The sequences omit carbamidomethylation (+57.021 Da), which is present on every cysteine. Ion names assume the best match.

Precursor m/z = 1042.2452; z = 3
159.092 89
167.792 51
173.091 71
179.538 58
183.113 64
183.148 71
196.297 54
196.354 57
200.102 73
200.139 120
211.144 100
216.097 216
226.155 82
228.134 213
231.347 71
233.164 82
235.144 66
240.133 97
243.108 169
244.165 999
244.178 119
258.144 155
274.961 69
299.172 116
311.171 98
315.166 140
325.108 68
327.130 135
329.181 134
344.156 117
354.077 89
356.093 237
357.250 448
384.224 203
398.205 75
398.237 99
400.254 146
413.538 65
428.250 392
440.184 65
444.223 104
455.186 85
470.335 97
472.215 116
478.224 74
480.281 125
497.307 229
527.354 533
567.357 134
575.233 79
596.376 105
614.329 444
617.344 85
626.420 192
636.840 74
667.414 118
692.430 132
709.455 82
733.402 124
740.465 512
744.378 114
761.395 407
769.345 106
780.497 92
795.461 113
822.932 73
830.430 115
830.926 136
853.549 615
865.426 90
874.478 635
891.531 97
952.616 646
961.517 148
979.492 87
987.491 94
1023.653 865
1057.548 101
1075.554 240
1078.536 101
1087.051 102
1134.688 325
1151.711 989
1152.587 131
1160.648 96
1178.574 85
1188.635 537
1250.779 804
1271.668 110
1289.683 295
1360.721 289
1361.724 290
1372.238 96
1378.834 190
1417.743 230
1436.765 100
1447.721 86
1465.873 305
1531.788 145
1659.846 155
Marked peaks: 244.165 [y2 +PK] | 357.250 [y3 +L] | 470.335 [y4 +L] | 527.354 [y5 +G] | 626.420 [y6 +V] | 740.465 [y7 +N] | 853.549 [y8 +I] | 952.616 [y9 +V] | 1023.653 [y10 +A] | 1151.711 [y11 +Q] | 1250.779 [y12 +V] | 1378.834 [y13 +Q] | 1465.873 [y14 +S] | 258.144 [b2 +KE] | 329.181 [b3 +A] | 428.250 [b4 +V] | 614.329 [b5 +W] | 761.395 [b6 +F] | 874.478 [b7 +L] | 961.517 [b8 +S] | 1075.554 [b9 +N] | 1188.635 [b10 +I] | 1289.683 [b11 +T] | 1360.721 [b12 +A] | 1417.743 [b13 +G] | 1531.788 [b14 +N] | 1659.846 [b15 +Q] | 830.430 [b15^2] | 1087.051 [b20^2] | 226.155 [y2-H2O] | 1134.688 [y11-NH3] | 240.133 [b2-H2O] | 311.171 [b3-H2O] | 1057.548 [b9-H2O] | 1271.668 [b11-H2O] | 865.426 [b16-NH3^2] | 1078.536 [b20-NH3^2] | 400.254 [a4] | 733.402 [a6] | 1160.648 [a10] | 173.091 [int TA] | 183.148 [int LP-CO] | 200.102 [int QA] | 200.139 [int NI-CO] | 211.144 [int LP] | 216.097 [int QS] | 228.134 [int NI] | 243.108 [int NQ] | 299.172 [int VQA] | 315.166 [int LSN] | 344.156 [int QSQ] | 384.224 [int INVG] | 398.237 [int VQAV] | 159.092 [immonium W] | 830.926 [b15^2 13C] | 1361.724 [b12 13C]
Best candidate: KEAVWFLSNITAGNQSQVQAVINVGLLPK (near certain, 99%)
Modified residues: none
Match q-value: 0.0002
Source protein: Karyopherin alpha 3 (Kap-alpha3, O76522)
Taxon: Drosophila melanogaster
Measured neutral mass: 3123.714 Da

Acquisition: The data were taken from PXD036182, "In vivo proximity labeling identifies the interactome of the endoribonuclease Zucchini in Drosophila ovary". The material is from Drosophila melanogaster. Proteolytic enzyme: trypsin. Setup: Orbitrap Eclipse, HCD.